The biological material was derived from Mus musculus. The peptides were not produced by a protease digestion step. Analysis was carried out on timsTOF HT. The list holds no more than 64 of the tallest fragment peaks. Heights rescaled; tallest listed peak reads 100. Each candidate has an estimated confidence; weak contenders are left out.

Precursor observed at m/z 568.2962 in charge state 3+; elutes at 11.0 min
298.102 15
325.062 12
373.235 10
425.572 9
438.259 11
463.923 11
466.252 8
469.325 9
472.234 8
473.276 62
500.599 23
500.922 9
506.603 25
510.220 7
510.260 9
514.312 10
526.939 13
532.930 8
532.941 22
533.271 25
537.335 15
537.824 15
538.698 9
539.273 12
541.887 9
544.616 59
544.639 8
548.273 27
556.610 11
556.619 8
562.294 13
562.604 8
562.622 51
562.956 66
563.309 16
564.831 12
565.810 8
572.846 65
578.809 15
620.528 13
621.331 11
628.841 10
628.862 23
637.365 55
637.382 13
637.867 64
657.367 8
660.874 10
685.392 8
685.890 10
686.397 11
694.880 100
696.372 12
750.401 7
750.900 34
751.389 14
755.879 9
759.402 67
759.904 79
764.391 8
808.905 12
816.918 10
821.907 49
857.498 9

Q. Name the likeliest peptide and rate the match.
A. ANEDEAKAETIRSLR 99%

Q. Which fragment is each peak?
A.
- 298.10: b3-NH3
- 373.24: y6++
- 473.28: y8++
- 506.60: y13+++
- 514.31: y4-NH3
- 544.62: y14+++
- 562.29: precursor-H2O+++
- 562.62: precursor-NH3+++
- 562.96: precursor-NH3+++ iso1
- 572.85: y10++
- 628.86: y11-NH3++
- 637.37: y11++
- 637.87: y11++ iso1
- 694.88: y12++
- 750.40: y13-H2O++
- 755.88: b14-H2O++
- 759.40: y13++
- 759.90: y13++ iso1
- 857.50: y7-NH3